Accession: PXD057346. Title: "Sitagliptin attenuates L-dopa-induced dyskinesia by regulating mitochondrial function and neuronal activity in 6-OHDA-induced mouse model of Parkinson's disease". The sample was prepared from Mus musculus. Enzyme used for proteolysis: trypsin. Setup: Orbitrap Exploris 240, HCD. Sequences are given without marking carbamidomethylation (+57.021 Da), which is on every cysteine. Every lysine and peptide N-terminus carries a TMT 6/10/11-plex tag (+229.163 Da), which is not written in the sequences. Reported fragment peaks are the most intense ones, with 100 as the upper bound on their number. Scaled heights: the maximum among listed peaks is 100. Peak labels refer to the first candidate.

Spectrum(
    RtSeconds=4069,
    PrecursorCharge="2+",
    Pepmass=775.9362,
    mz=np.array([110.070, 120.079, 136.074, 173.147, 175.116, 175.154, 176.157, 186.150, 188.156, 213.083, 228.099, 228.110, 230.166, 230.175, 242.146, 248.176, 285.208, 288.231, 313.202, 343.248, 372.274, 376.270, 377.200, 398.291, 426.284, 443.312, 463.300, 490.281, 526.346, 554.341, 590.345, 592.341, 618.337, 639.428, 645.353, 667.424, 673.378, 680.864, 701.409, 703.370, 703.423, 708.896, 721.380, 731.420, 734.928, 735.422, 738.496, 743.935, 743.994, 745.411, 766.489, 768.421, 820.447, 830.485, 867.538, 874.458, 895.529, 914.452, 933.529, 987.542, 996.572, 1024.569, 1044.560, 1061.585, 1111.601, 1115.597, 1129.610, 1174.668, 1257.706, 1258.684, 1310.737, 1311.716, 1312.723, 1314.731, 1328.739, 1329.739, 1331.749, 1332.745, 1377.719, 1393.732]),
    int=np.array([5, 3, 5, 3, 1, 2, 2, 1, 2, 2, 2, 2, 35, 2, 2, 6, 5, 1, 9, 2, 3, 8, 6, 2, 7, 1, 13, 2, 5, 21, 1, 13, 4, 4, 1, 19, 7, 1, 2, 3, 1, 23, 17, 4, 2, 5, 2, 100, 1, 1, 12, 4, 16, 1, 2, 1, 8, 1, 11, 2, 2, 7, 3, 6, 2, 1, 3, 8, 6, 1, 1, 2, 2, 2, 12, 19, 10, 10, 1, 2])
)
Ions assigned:
m/z 376.270: y1
m/z 463.300: y2
m/z 592.341: y3
m/z 721.380: y4
m/z 820.447: y5
m/z 933.529: y6
m/z 1061.585: y7
m/z 1174.668: y8
m/z 377.200: b1
m/z 490.281: b2
m/z 618.337: b3
m/z 731.420: b4
m/z 830.485: b5
m/z 703.370: y4-18
m/z 1044.560: y7-17
m/z 426.284: b2-64
m/z 554.341: b3-64
m/z 667.424: b4-64
m/z 766.489: b5-64
m/z 895.529: b6-64
m/z 1024.569: b7-64
m/z 1111.601: b8-64
m/z 590.345: a3
m/z 703.423: a4
m/z 743.935: prec-64(2+)
m/z 230.166: cleaved tag
Candidate: M[+15.9949]LQLVEESK (0.99)
PTMs: oxidation on M1
Precursor error: -13.7 ppm
Backbone bonds with an ion: 8 of 8
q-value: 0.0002
Source protein: Synaptosomal-associated protein 25 (Snap25, P60879)
Protein positions: 32-40